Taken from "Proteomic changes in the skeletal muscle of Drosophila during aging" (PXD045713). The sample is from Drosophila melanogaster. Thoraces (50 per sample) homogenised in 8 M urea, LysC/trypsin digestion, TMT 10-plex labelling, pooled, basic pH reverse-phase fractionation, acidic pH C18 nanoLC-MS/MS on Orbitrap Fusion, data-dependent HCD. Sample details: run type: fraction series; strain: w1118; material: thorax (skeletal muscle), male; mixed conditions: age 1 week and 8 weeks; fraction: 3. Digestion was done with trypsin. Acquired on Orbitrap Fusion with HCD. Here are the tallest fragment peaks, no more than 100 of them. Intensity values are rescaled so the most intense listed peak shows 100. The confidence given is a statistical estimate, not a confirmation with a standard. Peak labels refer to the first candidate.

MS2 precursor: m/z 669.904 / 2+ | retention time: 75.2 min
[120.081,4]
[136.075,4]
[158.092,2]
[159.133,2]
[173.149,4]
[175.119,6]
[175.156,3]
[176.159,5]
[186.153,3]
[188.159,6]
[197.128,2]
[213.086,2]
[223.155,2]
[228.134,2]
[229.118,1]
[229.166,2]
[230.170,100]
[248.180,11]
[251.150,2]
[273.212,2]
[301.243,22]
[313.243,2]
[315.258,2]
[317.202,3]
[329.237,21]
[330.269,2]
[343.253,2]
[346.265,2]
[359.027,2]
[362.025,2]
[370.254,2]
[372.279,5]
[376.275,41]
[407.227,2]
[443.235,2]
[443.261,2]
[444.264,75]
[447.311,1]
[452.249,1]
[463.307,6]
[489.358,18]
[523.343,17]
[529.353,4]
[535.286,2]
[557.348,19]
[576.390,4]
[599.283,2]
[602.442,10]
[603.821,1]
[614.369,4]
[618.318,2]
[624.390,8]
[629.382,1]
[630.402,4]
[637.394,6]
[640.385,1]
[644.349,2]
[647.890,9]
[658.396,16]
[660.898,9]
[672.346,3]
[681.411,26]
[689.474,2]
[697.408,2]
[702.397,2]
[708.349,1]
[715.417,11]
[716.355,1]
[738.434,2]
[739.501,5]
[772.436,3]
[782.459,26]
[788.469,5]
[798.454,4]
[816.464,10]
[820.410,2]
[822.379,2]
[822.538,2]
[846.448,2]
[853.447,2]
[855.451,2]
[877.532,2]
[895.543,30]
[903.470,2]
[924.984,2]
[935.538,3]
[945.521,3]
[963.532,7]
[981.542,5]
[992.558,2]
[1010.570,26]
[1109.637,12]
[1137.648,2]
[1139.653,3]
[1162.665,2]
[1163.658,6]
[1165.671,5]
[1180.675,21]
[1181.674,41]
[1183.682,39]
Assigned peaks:
376.28  y1 +K(+229.16)
523.34  y2 +F
624.39  y3 +T
681.41  y4 +G
782.46  y5 +T
895.54  y6 +L
1010.57  y7 +D
329.24  b1 +(+229.16)-V
444.26  b2 +D
557.35  b3 +L
658.40  b4 +T
715.42  b5 +G
816.46  b6 +T
963.53  b7 +F
877.53  y6-H2O
992.56  y7-H2O
640.39  b4-H2O
697.41  b5-H2O
798.45  b6-H2O
945.52  b7-H2O
301.24  a1
529.35  a3
630.40  a4
788.47  a6
935.54  a7
660.90  parent-H2O^2
229.12  int(DL)
120.08  F immonium
230.17  whole tag
Top candidate: (+229.16)-VDLTGTFK(+229.16)
Confidence in the match: 0.99
Modified residues: a TMT 6/10/11-plex tag on the N-terminus and a TMT 6/10/11-plex tag on K8; Chemical formula: C56[13C]8H105N11[15N]2O17; Matched intensity: 61%; Backbone bonds with an ion: 7 of 7; Neutral mass: 1337.793 Da; Stretches of unproven order: none